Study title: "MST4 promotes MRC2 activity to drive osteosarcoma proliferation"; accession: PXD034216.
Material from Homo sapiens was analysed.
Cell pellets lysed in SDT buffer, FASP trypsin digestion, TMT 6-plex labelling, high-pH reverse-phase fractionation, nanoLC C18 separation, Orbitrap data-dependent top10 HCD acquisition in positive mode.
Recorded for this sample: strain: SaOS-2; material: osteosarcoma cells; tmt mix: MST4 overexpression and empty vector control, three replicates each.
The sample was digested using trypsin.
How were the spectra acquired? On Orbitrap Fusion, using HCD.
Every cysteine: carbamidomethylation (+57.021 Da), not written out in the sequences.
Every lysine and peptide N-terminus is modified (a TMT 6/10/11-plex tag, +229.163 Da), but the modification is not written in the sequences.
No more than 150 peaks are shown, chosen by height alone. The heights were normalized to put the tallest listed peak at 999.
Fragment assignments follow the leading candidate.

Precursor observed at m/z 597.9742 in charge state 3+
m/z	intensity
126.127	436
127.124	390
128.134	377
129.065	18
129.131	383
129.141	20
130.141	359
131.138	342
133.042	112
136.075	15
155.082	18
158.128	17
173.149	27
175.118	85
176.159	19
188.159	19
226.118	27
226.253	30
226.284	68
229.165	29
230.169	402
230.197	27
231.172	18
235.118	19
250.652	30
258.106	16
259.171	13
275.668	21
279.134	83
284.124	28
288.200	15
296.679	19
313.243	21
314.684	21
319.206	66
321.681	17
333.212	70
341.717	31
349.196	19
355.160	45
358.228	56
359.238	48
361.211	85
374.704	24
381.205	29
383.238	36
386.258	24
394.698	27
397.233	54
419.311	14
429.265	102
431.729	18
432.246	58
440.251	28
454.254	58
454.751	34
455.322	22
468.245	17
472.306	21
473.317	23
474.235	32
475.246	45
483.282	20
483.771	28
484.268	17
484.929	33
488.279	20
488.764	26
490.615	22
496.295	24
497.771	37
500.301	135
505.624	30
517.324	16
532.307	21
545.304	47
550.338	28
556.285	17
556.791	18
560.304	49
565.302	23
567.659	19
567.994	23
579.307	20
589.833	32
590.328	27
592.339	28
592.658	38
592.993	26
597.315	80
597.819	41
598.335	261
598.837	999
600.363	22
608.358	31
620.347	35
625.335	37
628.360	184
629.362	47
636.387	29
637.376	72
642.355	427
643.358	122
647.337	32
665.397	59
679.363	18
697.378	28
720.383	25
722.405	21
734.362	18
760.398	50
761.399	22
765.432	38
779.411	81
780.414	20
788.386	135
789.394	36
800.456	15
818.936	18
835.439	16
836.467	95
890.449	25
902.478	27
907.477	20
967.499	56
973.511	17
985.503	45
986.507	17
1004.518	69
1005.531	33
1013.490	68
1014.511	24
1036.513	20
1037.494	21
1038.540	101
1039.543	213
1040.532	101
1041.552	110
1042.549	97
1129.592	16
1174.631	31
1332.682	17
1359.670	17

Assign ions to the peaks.
reporter ion (126.127) | reporter ion (127.124) | reporter ion (128.134) | reporter ion (129.131) | reporter ion (129.141) | reporter ion (130.141) | reporter ion (131.138) | Imm-C(cam) (133.042) | y1 (175.118) | tag ion (230.169) | tag ion M+1 (231.172) | int. GEA (258.106) | int. PGE (284.124) | y2 (288.200) | y6(2+) (321.681) | int. PGEA (355.160) | b1 (358.228) | y3 (359.238) | y7-H2O(2+) (381.205) | b2 (429.265) | int. PGEAL (468.245) | a3 (472.306) | b3-NH3 (483.282) | y4 (488.279) | b3 (500.301) | y5 (545.304) | a4 (600.363) | y6-NH3 (625.335) | b4 (628.360) | b4 M+1 (629.362) | y6 (642.355) | y6 M+1 (643.358) | a5 (760.398) | a5 M+1 (761.399) | y7 (779.411) | y7 M+1 (780.414) | b5 (788.386) | b5 M+1 (789.394) | y8-NH3 (890.449) | y8 (907.477) | a7 (985.503) | a7 M+1 (986.507) | y9 (1004.518) | b7 (1013.490)

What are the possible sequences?
QAAQCPQHPGEALR
Reliability: high